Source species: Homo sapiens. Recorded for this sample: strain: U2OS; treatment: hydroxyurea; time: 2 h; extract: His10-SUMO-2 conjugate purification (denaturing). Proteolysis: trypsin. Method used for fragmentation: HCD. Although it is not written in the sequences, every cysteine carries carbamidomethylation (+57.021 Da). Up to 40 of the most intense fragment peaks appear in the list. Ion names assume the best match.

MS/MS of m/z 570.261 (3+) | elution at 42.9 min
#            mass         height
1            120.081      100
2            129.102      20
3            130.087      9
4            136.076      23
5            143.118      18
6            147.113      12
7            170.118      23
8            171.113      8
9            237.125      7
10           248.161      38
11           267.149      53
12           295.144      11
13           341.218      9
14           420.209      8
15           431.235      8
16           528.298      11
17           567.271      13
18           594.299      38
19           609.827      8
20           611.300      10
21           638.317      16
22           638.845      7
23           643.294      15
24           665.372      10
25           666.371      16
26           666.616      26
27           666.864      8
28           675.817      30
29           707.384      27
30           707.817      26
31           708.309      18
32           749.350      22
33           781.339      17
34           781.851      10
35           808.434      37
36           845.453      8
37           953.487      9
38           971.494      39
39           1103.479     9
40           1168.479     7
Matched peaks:
- 147.11: y1 +K
- 248.16: y2 +T
- 420.21: y4 +GD
- 567.27: y5 +F
- 638.32: y6 +A
- 643.29: y11++
- 707.82: y12++ +E
- 295.14: b2 +FF
- 129.10: y1-H2O
- 130.09: y1-NH3
- 749.35: y7-H2O
- 611.30: y11-CH4SO++
- 675.82: y12-CH4SO++
- 267.15: a2
- 120.08: imm F
Suggested sequence: FFETRM[Oxidation]NEAFGDTK
Confidence: firm
Other contenders: nothing close
PTMs: oxidation on M6
Matched intensity: 49%
Backbone bonds with an ion: 7 of 13
From protein: Transcription intermediary factor 1-beta (TRIM28, Q13263)
Position in protein: 791-804
Species: Homo sapiens
Order not fixed by the main ion series: T4-E8, G11-D12